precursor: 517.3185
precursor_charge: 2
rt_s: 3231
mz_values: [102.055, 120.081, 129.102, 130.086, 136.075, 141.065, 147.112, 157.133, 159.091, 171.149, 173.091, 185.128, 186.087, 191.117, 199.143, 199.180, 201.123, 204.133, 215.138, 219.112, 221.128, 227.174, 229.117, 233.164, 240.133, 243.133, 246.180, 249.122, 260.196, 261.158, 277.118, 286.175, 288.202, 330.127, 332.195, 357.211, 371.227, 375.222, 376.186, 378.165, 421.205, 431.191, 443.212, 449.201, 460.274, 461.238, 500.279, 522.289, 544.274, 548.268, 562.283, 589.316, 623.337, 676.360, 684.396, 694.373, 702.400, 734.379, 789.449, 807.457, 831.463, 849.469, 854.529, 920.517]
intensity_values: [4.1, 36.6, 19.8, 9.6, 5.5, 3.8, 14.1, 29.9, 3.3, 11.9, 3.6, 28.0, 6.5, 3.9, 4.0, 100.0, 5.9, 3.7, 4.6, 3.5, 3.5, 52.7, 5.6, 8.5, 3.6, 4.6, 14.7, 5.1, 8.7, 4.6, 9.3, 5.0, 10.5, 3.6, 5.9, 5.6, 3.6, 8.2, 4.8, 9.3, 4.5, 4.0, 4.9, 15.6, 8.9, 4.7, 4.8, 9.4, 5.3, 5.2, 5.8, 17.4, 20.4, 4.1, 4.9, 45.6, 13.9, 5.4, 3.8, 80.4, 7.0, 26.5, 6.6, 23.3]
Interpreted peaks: 102.055 [immonium E], 120.081 [immonium F], 129.102 [y1-H2O+], 130.086 [y1-NH3+], 147.112 [y1+], 173.091 [internal AT], 199.180 [a2+], 201.123 [internal EV-CO], 221.128 [internal TF-CO], 227.174 [b2+], 229.117 [internal EV], 246.180 [y2+], 249.122 [internal TF], 277.118 [internal FE], 286.175 [internal IAT], 357.211 [y3-H2O+], 375.222 [y3+], 376.186 [internal FEV], 378.165 [internal TFE], 449.201 [internal ATFE], 522.289 [y4+], 623.337 [y5+], 676.360 [y6-H2O+], 694.373 [y6+], 789.449 [y7-H2O+], 807.457 [y7+]
Candidate sequences:
1. ILIATFEVK - 0.99
Modifications: none; Molecular formula: C50H84N10O13; Cleavages seen: 7 of 8; Protein match: Heat shock protein beta-6-like (LOC116303826, A0A6P8IQR8); Precursor neutral mass: 1032.622 Da; Residues whose order the peaks leave open: none
Likely co-fragmented peptide: IAFLEAELK (2+), giving 185.128 [b2+], 260.196 [y2+], 332.195 [b3+], 460.274 [y4+], 589.316 [y5+], 702.400 [y6+], 849.469 [y7+]

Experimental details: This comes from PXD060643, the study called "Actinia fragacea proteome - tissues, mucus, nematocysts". The sample is from Actinia fragacea. Sample conditions: extract: SDT buffer protein extract, trypsin digest. Proteins were cut into peptides with trypsin. Spectra from Q Exactive HF.